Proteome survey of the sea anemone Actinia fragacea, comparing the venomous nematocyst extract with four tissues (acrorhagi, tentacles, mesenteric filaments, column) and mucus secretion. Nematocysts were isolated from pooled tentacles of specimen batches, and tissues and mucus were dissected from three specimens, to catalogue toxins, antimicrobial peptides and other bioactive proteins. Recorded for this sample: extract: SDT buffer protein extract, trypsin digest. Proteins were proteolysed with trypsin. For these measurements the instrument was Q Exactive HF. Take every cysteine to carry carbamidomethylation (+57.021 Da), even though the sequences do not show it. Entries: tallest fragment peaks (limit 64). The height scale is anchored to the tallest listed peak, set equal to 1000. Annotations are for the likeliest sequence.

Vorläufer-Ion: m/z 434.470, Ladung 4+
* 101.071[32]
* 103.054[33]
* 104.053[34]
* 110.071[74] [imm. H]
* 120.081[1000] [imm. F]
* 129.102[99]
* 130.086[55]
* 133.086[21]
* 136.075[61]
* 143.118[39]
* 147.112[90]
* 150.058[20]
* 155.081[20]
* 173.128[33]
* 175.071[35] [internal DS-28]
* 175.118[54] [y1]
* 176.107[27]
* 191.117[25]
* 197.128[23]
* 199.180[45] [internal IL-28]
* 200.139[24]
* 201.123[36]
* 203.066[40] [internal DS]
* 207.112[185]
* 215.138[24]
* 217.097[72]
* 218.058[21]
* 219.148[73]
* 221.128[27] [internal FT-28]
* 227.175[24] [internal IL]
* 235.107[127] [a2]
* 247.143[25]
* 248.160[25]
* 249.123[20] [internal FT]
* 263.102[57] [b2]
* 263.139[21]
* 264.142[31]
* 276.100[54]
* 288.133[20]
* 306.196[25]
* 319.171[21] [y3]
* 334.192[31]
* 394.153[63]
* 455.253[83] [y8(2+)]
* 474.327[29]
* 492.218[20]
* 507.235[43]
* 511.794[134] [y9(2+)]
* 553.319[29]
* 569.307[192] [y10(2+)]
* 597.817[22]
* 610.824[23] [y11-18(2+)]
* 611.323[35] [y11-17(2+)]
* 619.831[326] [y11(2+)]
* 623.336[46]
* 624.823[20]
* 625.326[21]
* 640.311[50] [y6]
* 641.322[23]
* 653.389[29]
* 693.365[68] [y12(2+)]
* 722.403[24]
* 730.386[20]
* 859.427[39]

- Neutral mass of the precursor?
  The m/z less the proton mass (1.00728), all multiplied by 4, is 1733.851 Da.

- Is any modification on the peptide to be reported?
  Nope.

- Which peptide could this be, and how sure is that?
  FDSFTDILRPSHSGR
P(correct): 99%
Next best: none